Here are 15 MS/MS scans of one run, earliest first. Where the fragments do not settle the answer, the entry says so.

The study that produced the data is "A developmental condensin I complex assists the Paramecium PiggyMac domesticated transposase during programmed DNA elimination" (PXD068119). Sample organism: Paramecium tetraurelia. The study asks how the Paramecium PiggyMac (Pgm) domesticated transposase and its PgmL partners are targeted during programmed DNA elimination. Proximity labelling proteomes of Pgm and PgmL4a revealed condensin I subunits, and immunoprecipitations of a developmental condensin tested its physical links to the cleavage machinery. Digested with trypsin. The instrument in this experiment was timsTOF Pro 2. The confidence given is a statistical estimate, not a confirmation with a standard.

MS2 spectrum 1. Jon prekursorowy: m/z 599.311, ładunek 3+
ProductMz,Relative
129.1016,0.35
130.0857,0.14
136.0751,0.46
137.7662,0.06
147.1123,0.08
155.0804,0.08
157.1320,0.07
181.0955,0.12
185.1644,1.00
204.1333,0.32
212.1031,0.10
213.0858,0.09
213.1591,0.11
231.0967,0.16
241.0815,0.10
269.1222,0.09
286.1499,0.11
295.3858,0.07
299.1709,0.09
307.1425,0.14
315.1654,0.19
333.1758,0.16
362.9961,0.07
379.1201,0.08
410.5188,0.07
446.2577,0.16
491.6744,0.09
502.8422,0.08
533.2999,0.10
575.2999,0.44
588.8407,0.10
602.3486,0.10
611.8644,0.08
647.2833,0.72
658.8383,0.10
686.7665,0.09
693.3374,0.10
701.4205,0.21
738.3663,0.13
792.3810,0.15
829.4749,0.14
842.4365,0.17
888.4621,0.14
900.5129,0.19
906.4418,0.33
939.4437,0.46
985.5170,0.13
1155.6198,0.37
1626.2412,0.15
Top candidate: VIGPNC[Carbamidomethyl]PGIIKPNEC[Carbamidomethyl]K
Probability correct: 90%
Other candidates: none found
Order taken from the database: V1-I2, G3-C6, G8-I9, I10-K11, P12-E14
What each peak is:
129.1016  y1-H2O
130.0857  y1-NH3
147.1123  y1
185.1644  a2
213.1591  b2
269.1222  int. GPN
307.1425  y2
647.2833  y5
738.3663  b7
792.3810  y14^2
888.4621  y7
1155.6198  y10

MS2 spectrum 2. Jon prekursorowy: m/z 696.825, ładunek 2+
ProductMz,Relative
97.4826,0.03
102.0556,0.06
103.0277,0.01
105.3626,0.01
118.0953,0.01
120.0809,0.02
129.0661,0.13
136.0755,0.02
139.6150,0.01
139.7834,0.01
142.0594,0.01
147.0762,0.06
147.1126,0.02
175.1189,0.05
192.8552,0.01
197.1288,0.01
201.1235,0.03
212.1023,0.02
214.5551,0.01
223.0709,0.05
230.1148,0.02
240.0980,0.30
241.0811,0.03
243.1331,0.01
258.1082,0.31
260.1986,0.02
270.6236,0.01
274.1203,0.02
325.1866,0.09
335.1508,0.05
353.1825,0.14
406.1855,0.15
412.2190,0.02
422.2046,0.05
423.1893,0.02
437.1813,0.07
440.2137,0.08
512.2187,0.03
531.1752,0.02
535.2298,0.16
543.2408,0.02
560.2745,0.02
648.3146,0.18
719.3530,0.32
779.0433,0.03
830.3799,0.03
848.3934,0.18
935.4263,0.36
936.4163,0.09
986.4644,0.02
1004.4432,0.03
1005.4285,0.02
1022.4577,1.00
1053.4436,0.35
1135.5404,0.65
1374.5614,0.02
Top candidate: EQISSEALEAC[Carbamidomethyl]R
Probability correct: 99%
Other candidates: none found
Order taken from the database: E1-Q2
What each peak is:
102.0556  a1
175.1189  y1
201.1235  int. IS
230.1148  a2
240.0980  b2-H2O
241.0811  b2-NH3
243.1331  int. LE
258.1082  b2
335.1508  y2
353.1825  b3-H2O
406.1855  y3
440.2137  b4-H2O
535.2298  y4
648.3146  y5
719.3530  y6
830.3799  y7-H2O
848.3934  y7
935.4263  y8
1004.4432  y9-H2O
1005.4285  y9-NH3
1022.4577  y9
1135.5404  y10

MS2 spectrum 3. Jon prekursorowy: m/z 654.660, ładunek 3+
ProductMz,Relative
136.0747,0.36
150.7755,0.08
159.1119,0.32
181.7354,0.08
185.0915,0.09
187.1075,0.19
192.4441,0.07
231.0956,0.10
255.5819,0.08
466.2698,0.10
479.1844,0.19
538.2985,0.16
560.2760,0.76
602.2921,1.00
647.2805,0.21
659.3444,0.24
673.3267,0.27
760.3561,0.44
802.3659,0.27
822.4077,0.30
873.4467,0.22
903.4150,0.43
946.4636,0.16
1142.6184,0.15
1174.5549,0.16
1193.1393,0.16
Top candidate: VSPEDHPALLTEAPM[Oxidation]NPK
Probability correct: 90%
Other candidates: none found
Order taken from the database: V1-S2, P3-L9, P14-K18
What each peak is:
159.1119  a2
185.0915  int. SP
187.1075  b2
231.0956  int. TE
479.1844  int. PEDH
602.2921  y5
647.2805  b6-H2O
673.3267  y6
802.3659  y7
903.4150  y8
946.4636  b9

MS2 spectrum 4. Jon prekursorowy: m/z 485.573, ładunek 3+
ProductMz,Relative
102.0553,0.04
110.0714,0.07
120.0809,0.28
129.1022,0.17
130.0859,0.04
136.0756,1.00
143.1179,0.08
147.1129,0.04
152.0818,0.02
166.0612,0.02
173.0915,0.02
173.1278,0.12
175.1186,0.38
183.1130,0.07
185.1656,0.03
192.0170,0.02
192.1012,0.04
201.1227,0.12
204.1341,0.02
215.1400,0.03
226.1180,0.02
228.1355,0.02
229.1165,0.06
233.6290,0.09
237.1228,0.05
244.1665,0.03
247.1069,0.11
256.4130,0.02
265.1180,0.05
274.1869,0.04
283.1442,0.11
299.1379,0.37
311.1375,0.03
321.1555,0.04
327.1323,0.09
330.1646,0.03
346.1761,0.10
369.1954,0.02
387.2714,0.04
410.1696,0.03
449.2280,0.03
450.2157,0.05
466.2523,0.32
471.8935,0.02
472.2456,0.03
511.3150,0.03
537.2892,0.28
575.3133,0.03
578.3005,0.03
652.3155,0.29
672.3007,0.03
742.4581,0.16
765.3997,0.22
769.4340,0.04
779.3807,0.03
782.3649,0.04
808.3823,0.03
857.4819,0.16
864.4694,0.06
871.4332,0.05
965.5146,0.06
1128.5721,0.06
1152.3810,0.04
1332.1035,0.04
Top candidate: YYYTVIDAPGHR
Probability correct: 99%
Other candidates: none found
Order taken from the database: G10-H11
What each peak is:
110.0714  immonium H
136.0756  immonium Y
173.1278  int. TV-CO
175.1186  y1
183.1130  int. TV-H2O
201.1227  int. TV
226.1180  int. APG
229.1165  int. ID
233.6290  y4^2
237.1228  int. YT-CO
247.1069  int. YT-H2O
265.1180  int. YT
299.1379  a2
327.1323  b2
369.1954  y3
449.2280  y4-NH3
466.2523  y4
537.2892  y5
652.3155  y6
672.3007  b5-H2O
765.3997  y7
864.4694  y8
965.5146  y9
1128.5721  y10

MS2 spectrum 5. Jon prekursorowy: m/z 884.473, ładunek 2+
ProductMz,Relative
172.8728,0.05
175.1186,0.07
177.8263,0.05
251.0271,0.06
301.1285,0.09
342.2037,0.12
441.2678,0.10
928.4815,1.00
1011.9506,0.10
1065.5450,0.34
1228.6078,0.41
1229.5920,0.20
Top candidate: IVEVVYHPSNNELVR
Probability correct: 90%
Other candidates: none found
Order taken from the database: I1-E3, P8-V14
What each peak is:
175.1186  y1
301.1285  int. YH
342.2037  b3
441.2678  b4
928.4815  y8
1065.5450  y9
1228.6078  y10

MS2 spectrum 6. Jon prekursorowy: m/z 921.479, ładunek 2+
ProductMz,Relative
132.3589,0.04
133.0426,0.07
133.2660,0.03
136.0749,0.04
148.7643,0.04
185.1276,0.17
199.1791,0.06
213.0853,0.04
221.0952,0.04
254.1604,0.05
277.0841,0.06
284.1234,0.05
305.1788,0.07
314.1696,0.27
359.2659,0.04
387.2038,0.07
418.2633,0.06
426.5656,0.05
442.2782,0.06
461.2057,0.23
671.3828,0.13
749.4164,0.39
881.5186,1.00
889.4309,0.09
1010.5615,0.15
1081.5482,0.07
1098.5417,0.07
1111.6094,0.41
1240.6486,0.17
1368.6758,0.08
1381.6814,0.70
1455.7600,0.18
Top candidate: IIC[Carbamidomethyl]SQETEPLGTAGPIR
Probability correct: 90%
Other candidates: none found
Order taken from the database: I1-C3, S4-Q5, P9-L10, G11-A13, G14-R17
What each peak is:
133.0426  immonium C(cam)
199.1791  a2
387.2038  b3
442.2782  y4
671.3828  y7
881.5186  y9
1010.5615  y10
1111.6094  y11
1240.6486  y12

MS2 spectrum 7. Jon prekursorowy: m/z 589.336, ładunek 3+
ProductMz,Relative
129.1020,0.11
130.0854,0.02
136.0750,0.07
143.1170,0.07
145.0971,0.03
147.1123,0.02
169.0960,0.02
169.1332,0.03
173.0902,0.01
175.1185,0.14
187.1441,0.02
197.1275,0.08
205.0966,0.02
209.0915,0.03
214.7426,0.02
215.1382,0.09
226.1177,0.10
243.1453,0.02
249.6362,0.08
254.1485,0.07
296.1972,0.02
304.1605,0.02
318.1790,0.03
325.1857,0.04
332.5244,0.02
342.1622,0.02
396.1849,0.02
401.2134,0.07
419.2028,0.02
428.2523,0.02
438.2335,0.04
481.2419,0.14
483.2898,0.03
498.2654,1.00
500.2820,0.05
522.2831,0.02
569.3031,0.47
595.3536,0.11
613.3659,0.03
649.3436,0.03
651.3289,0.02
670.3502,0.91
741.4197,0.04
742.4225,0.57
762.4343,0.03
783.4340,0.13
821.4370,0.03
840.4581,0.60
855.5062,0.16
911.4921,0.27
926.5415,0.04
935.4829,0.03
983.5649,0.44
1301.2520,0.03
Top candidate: NKPVVGFIAGITAPPER
Probability correct: 98%
Other candidates: none found
Order taken from the database: N1-K2, P3-G6
What each peak is:
145.0971  int. TA-CO
169.0960  int. AP
169.1332  int. PV-CO
173.0902  int. TA
175.1185  y1
187.1441  int. IT-CO
197.1275  int. PV
205.0966  int. GF
215.1382  int. IT
226.1177  b2-NH3
243.1453  b2
249.6362  y4^2
296.1972  int. PVV
304.1605  y2
318.1790  int. GFI
401.2134  y3
428.2523  b8^2
481.2419  y4-NH3
498.2654  y4
500.2820  int. PVVGF
569.3031  y5
595.3536  b6
613.3659  int. PVVGFI
670.3502  y6
742.4225  b7
762.4343  y15^2
783.4340  y7
840.4581  y8
855.5062  b8
911.4921  y9
926.5415  b9
983.5649  b10

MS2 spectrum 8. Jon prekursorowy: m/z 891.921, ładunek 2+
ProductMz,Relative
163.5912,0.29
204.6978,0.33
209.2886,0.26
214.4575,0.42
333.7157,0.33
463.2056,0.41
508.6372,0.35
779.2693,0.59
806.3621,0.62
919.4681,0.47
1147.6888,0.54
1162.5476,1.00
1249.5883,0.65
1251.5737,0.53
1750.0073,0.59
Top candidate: ITDGFSGADITEIC[Carbamidomethyl]QR
Probability correct: 90%
Other candidates: none found
Order taken from the database: I1-F5, G7-D9, I10-I13, C14-R16
What each peak is:
463.2056  y3
919.4681  y7
1162.5476  y10
1249.5883  y11

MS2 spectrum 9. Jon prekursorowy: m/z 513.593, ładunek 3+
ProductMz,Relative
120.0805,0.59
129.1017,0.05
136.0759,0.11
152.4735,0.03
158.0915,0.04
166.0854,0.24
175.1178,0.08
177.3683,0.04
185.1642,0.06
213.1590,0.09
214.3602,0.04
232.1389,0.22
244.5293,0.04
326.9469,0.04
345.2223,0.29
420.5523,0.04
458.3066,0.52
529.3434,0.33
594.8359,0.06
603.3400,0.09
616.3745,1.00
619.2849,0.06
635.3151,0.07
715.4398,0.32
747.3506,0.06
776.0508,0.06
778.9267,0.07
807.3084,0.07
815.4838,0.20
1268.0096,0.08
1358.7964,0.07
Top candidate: FTQAC[Carbamidomethyl]SEVSALLGR
Probability correct: 99%
Other candidates: none found
Order taken from the database: F1-E7
What each peak is:
120.0805  immonium F
158.0915  y1-NH3
175.1178  y1
232.1389  y2
345.2223  y3
458.3066  y4
529.3434  y5
616.3745  y6
715.4398  y7

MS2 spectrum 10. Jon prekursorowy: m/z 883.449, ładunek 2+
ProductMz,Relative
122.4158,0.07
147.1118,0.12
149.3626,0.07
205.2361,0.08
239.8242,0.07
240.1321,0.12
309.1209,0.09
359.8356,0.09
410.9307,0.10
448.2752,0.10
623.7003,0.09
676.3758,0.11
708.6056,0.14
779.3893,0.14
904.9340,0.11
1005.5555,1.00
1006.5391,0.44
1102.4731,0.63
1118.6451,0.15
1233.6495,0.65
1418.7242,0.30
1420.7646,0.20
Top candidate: ISM[Oxidation]GQDISEIDLSTLK
Probability correct: 90%
Other candidates: none found
Order taken from the database: I1-M3, G4-Q5, S8-I10, D11-L12, S13-L15
What each peak is:
147.1118  y1
448.2752  y4
676.3758  y6
1005.5555  y9
1118.6451  y10
1233.6495  y11
1418.7242  y13

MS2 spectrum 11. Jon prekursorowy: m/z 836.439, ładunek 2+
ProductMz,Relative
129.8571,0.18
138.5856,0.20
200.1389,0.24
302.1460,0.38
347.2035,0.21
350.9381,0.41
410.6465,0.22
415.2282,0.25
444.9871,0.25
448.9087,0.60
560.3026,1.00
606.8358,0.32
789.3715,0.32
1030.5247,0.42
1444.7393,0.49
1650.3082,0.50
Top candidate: NIPGFIIQGGDPTGTGK
Probability correct: 90%
Other candidates: none found
Order taken from the database: N1-I2, P3-I6, I7-Q8, G9-D11, P12-K17
What each peak is:
200.1389  a2
560.3026  y6
789.3715  y9
1030.5247  y11
1444.7393  y15

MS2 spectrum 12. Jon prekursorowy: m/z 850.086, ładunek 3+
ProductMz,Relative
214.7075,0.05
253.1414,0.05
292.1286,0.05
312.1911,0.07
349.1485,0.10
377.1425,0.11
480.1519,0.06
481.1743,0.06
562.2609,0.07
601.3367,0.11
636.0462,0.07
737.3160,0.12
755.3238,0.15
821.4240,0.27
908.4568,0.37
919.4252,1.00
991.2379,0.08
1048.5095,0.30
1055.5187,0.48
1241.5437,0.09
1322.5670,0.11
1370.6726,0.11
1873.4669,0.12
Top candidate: THTQDATPLTLGQEFSGYAQQVR
Probability correct: 90%
Other candidates: none found
Order taken from the database: T1-D5, A6-T7, P8-E14, G17-Y18, A19-R23
What each peak is:
292.1286  b5^2
312.1911  int. TPL
601.3367  y5
737.3160  b7-H2O
755.3238  b7
821.4240  y7
908.4568  y8
1048.5095  b10-H2O
1055.5187  y9

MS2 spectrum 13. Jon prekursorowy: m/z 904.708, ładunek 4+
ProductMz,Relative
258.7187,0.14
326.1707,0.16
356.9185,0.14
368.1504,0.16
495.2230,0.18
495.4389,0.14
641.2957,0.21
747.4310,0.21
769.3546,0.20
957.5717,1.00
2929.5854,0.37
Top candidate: QQQQQQQQQQQQQQQEPLDPSVPIYQPVLK
Probability correct: 60%
Other candidates: something else (prob. 40%)
What each peak is:
326.1707  int. PLD
368.1504  b3-NH3
495.2230  b4-H2O
641.2957  b5
747.4310  y6
769.3546  b6
957.5717  y8

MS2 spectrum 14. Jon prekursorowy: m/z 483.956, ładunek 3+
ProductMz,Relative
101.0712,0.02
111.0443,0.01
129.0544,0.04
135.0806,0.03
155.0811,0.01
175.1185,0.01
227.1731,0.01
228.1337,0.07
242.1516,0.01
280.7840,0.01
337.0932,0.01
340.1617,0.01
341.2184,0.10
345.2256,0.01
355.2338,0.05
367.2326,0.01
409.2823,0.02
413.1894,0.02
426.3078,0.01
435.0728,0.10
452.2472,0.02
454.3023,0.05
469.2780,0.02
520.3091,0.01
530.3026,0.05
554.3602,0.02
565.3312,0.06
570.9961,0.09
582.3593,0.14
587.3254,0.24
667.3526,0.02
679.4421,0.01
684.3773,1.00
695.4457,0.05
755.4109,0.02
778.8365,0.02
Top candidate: LNLLQLAPGGQLGR
Probability correct: 99%
Other candidates: none found
Order taken from the database: L1-N2, G10-Q11, L12-G13
What each peak is:
101.0712  immonium Q
155.0811  int. PG
175.1185  y1
227.1731  int. LL
228.1337  b2
242.1516  int. LQ
340.1617  int. PGGQ
341.2184  b3
345.2256  y3
355.2338  int. LLQ
426.3078  a4
454.3023  b4
469.2780  int. NLLQ
530.3026  y5
565.3312  b5-NH3
582.3593  b5
587.3254  y6
667.3526  y7-NH3
684.3773  y7
695.4457  b6
755.4109  y8

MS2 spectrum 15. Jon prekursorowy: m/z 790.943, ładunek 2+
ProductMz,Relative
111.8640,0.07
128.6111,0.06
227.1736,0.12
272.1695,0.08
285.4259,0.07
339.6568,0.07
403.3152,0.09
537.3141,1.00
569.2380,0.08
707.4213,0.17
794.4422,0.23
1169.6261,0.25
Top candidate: LLGQFDLSGIPPAPR
Probability correct: 90%
Other candidates: none found
Order taken from the database: G3-Q4, F5-L7, G9-I10, P11-A13, P14-R15
What each peak is:
227.1736  b2
272.1695  y2
537.3141  y5
707.4213  y7
794.4422  y8
1169.6261  y11